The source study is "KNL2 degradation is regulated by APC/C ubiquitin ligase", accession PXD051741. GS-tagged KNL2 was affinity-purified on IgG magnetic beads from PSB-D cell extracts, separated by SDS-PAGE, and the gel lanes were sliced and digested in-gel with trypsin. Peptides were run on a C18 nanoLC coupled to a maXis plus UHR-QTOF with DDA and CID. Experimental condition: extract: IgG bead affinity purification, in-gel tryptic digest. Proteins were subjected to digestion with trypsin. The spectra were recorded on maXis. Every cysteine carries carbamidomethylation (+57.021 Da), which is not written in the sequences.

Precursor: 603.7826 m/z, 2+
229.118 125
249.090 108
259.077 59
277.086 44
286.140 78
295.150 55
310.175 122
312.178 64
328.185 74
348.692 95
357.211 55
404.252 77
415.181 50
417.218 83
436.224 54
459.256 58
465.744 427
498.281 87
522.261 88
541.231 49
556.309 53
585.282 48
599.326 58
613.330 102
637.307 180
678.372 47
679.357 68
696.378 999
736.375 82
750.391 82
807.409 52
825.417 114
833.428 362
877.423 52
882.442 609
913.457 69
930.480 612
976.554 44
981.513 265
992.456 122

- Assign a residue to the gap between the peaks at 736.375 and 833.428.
  The separation is 97.053, consistent with proline (P) at residue mass 97.053.

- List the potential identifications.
  M(ox)EPPVNSFNR (0.99)

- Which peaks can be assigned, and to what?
  - a2, 249.090
- b2-H2O, 259.077
- b2, 277.086
- y7^2, 417.218
- y8^2, 465.744
- y5, 637.307
- y6, 736.375
- y7, 833.428
- y8-NH3, 913.457
- y8, 930.480

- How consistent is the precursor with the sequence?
  The m/z calculates to 603.7822, so the error is +0.6 ppm.

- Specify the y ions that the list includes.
  y5, y6, y7 and y8.